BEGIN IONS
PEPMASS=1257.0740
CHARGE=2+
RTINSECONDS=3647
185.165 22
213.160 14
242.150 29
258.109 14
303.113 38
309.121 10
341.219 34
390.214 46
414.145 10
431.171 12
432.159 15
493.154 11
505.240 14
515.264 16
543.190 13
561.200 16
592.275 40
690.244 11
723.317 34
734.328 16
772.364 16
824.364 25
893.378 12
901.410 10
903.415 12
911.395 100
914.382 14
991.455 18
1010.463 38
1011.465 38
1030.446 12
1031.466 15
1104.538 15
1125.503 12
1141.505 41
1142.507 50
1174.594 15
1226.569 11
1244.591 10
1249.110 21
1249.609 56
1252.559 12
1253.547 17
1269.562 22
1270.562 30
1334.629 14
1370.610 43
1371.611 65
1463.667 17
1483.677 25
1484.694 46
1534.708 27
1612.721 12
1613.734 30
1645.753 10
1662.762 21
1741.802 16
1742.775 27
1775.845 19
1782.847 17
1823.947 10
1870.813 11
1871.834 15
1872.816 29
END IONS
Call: VLQC[Propionamide]QEEELTQMVSTMSDGWK [fairly high]
Error: +2.0 ppm; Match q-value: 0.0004; Order taken from the database: V1-L2, G19-K21
Ion assignments: 185.165 is a(2); 213.160 is b(2); 242.150 is int(LQ); 258.109 is int(QE); 303.113 is int(QC[Propionamide]); 341.219 is b(3); 390.214 is y(3); 431.171 is int(QC[Propionamide]Q); 505.240 is y(4); 515.264 is b(4); 561.200 is int(C[Propionamide]QEE); 592.275 is y(5); 723.317 is y(6); 772.364 is b(6); 824.364 is y(7); 893.378 is y(8)-H2O; 901.410 is b(7); 911.395 is y(8); 1010.463 is y(9); 1011.465 is y(9) M+1; 1030.446 is b(8); 1141.505 is y(10); 1142.507 is y(10) M+1; 1226.569 is b(10)-H2O; 1244.591 is b(10); 1269.562 is y(11); 1270.562 is y(11) M+1; 1370.610 is y(12); 1371.611 is y(12) M+1; 1483.677 is y(13); 1612.721 is y(14); 1741.802 is y(15); 1870.813 is y(16)

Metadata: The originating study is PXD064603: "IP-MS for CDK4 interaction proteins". Organism(s): Homo sapiens. The sample: strain: HEK-293T; material: cells; genotype: Flag-CDK4 overexpression; treatment: anti-Flag immunoprecipitation; time: 48 h after transfection; extract: Flag M2-agarose pull-down, SDS-PAGE. Peptides were generated by digestion with trypsin. MS instrument: Orbitrap Fusion Lumos | fragmentation: HCD.